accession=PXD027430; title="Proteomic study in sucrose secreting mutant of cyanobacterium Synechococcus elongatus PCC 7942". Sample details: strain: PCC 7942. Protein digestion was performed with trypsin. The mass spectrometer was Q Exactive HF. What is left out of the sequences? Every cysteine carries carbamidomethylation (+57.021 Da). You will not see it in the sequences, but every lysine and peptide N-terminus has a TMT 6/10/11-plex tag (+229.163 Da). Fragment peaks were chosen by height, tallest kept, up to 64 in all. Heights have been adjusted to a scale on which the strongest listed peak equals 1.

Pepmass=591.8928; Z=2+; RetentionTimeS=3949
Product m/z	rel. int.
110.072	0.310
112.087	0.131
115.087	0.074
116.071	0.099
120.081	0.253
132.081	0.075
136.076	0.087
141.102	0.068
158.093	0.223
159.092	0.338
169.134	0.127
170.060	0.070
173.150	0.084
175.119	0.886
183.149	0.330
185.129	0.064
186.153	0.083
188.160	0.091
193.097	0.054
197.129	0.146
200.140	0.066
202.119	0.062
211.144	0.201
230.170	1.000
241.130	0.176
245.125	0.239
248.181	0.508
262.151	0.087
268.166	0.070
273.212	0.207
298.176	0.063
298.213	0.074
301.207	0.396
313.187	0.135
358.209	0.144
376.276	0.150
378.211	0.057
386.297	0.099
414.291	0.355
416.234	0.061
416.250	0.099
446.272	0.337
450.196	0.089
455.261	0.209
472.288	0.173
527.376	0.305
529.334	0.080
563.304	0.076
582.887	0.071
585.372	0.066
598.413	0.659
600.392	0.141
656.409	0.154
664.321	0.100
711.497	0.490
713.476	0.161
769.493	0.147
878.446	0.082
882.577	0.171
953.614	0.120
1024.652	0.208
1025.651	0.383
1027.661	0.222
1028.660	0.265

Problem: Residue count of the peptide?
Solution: Its length is 9 residues.

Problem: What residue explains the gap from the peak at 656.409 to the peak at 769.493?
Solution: The two peaks differ by 113.084; this matches leucine or isoleucine (L/I), residue mass 113.084.

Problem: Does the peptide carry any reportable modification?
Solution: No, none.

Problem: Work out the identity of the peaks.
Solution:
- y1 +R, 175.12
- y2 +S, 262.15
- y4 +PI, 472.29
- y5 +L, 585.37
- y6 +A, 656.41
- y7 +I, 769.49
- y8 +L, 882.58
- b1 +A, 301.21
- b2 +L, 414.29
- b3 +I, 527.38
- b4 +A, 598.41
- b5 +L, 711.50
- y1-NH3, 158.09
- y2-NH3, 245.13
- y3-NH3, 358.21
- y4-NH3, 455.26
- a1, 273.21
- a2, 386.30
- precursor-H2O²⁺, 582.89
- LP-CO internal, 183.15
- IA internal, 185.13
- LP internal, 211.14
- PIS internal, 298.18
- LIA internal, 298.21
- imm. R-NH3, 112.09
- whole tag, 230.17

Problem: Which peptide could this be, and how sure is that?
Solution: ALIALPISR
Certainty: confident, 99%

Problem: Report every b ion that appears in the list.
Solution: b1, b2, b3, b4 and b5.

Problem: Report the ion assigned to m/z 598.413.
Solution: That peak, m/z 598.413, is b4: the first 4 residues (ALIA), charge 1+.

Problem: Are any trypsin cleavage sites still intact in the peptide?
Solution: Count: 0.